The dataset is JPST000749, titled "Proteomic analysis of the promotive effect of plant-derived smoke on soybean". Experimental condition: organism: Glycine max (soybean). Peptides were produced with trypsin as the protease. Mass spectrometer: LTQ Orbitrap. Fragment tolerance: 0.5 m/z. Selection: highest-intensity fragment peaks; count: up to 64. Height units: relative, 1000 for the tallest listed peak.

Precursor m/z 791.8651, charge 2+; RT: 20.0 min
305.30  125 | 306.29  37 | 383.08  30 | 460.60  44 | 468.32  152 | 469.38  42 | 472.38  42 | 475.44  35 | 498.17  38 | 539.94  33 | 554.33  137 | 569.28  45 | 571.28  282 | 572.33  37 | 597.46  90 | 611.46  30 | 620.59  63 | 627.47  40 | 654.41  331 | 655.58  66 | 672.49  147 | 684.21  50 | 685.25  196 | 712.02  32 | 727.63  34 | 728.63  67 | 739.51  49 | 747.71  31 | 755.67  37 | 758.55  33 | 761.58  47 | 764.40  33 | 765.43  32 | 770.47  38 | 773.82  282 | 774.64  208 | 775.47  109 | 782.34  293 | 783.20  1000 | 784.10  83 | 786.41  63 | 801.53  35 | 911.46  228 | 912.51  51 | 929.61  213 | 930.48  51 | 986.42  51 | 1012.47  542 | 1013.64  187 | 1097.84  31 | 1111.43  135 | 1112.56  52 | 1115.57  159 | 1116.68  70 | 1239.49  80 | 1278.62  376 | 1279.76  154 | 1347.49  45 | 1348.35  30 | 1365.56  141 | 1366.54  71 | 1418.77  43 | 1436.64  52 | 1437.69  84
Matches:
#1 DVEQVTEQGEYSAK (near certain, 99%)
Molecular formula: C66H103N17O28
Bond coverage: 12 of 13
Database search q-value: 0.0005
Precursor neutral mass: 1581.716 Da
Order not shown by the fragments: D1-V2
Ion assignments: y3 = 305.30, y4 = 468.32, y4 13C = 469.38, b4 = 472.38, b5-NH3 = 554.33, b5 = 571.28, b5 13C = 572.33, y5 = 597.46, y11(2+) = 620.59, y6 = 654.41, y6 13C = 655.58, b6 = 672.49, y12(2+) = 685.25, y7-H2O = 764.40, y7 = 782.34, parent-H2O(2+) = 783.20, b7 = 801.53, y8 = 911.46, b8 = 929.61, b8 13C = 930.48, b9 = 986.42, y9 = 1012.47, y9 13C = 1013.64, y10 = 1111.43, y10 13C = 1112.56, b10 = 1115.57, b10 13C = 1116.68, b11 = 1278.62, b11 13C = 1279.76, b12-H2O = 1347.49, b12-H2O 13C = 1348.35, b12 = 1365.56, b12 13C = 1366.54, b13-H2O = 1418.77, b13 = 1436.64